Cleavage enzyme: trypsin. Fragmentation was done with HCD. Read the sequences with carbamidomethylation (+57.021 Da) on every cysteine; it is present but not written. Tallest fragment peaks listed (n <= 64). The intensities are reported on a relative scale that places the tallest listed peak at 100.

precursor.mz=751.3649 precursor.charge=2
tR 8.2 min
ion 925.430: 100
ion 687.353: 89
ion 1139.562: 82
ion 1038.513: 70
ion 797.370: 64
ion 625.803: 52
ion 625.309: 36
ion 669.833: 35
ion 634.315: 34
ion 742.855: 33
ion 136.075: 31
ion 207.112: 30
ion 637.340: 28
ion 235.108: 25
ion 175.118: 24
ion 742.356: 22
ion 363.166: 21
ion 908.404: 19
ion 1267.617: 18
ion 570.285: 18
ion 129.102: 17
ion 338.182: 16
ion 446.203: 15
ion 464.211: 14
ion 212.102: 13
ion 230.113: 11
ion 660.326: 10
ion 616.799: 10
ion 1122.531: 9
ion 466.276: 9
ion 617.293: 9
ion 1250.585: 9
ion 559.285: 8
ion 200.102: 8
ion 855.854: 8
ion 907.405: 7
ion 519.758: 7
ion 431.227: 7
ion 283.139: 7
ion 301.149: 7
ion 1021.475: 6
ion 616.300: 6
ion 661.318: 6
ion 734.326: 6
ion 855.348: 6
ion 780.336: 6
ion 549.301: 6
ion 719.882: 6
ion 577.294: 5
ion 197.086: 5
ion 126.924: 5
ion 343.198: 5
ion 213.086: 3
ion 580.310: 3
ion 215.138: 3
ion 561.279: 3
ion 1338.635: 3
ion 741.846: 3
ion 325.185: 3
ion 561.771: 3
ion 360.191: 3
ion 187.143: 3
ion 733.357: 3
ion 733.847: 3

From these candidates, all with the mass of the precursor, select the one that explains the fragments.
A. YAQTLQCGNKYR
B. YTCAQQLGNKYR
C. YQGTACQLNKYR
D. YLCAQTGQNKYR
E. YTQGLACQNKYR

A fits best.

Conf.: 99%
Peaks accounted for: 136.075 immonium Y | 175.118 y1 | 187.143 int TL-CO | 200.102 int AQ | 207.112 a2 | 212.102 int QT-H2O | 215.138 int TL | 230.113 int QT | 235.108 b2 | 283.139 int AQT-H2O | 301.149 int AQT | 325.185 int QTL-H2O | 338.182 y2 | 343.198 int QTL | 363.166 b3 | 446.203 b4-H2O | 464.211 b4 | 466.276 y3 | 519.758 y8^2 | 549.301 a5 | 559.285 b5-H2O | 561.279 y9-H2O^2 | 561.771 y9-NH3^2 | 570.285 y9^2 | 577.294 b5 | 625.309 y10-H2O^2 | 625.803 y10-NH3^2 | 634.315 y10^2 | 637.340 y5 | 661.318 y11-NH3^2 | 669.833 y11^2 | 687.353 b6-H2O | 742.356 parent-H2O^2 | 742.855 parent-NH3^2 | 780.336 y6-NH3 | 797.370 y6 | 908.404 y7-NH3 | 925.430 y7 | 1021.475 y8-NH3 | 1038.513 y8 | 1122.531 y9-NH3 | 1139.562 y9 | 1250.585 y10-NH3 | 1267.617 y10